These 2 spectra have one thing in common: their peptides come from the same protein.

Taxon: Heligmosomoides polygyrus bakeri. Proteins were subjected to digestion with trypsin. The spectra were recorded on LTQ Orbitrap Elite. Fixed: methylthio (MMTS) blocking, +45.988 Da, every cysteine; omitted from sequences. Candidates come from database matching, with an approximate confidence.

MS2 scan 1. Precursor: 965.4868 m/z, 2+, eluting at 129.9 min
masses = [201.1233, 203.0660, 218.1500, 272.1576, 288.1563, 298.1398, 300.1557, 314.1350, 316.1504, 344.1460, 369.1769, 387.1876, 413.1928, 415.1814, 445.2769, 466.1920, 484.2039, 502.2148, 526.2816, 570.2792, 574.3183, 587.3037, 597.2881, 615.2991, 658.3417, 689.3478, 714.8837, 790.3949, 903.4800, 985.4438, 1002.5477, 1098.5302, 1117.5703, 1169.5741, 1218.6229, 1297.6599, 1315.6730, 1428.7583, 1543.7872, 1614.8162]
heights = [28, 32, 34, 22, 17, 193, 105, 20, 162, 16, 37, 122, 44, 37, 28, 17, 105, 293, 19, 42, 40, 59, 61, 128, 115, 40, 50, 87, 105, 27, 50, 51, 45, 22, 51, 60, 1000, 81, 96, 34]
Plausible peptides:
- DSLADLPTDVLTDENIAK (confidence 0.99)
Fragment ions: 201.1233: y2-NH3, 203.0660: b2, 218.1500: y2, 288.1563: a3, 298.1398: b3-H2O, 300.1557: internal LAD, 314.1350: internal PTD, 316.1504: b3, 369.1769: b4-H2O, 387.1876: b4, 445.2769: y4, 484.2039: b5-H2O, 502.2148: b5, 574.3183: y5, 587.3037: a6, 597.2881: b6-H2O, 615.2991: b6, 658.3417: y12^2, 689.3478: y6, 714.8837: y13^2, 790.3949: y7, 903.4800: y8, 1002.5477: y9, 1117.5703: y10, 1218.6229: y11, 1297.6599: y12-H2O, 1315.6730: y12, 1428.7583: y13, 1543.7872: y14, 1614.8162: y15

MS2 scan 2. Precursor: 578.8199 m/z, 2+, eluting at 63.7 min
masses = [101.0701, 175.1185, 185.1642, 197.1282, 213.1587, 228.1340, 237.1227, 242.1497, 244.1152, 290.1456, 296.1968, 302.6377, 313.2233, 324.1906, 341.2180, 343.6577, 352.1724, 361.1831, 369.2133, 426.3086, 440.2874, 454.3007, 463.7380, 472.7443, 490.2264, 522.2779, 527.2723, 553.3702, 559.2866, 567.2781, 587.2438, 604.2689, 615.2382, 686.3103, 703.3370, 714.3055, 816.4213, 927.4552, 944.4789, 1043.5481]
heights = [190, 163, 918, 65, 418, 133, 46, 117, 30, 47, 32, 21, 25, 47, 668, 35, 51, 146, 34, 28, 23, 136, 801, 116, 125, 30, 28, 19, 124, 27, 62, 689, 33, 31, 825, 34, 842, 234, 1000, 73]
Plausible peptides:
- LVQLVNEADR (confidence 0.99)
Fragment ions: 101.0701: imm. Q, 175.1185: y1, 185.1642: a2, 213.1587: b2, 228.1340: internal VQ, 242.1497: internal QL, 290.1456: y2, 302.6377: y5^2, 313.2233: a3, 324.1906: b3-NH3, 341.2180: b3, 343.6577: y6-NH3^2, 352.1724: y6^2, 361.1831: y3, 426.3086: a4, 440.2874: internal VQLV, 454.3007: b4, 463.7380: y8-H2O^2, 472.7443: y8^2, 490.2264: y4, 522.2779: y9^2, 553.3702: b5, 587.2438: y5-NH3, 604.2689: y5, 686.3103: y6-NH3, 703.3370: y6, 816.4213: y7, 927.4552: y8-NH3, 944.4789: y8, 1043.5481: y9

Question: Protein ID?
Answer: KASH domain-containing protein (HPBE_LOCUS4197, A0A3P8AH06).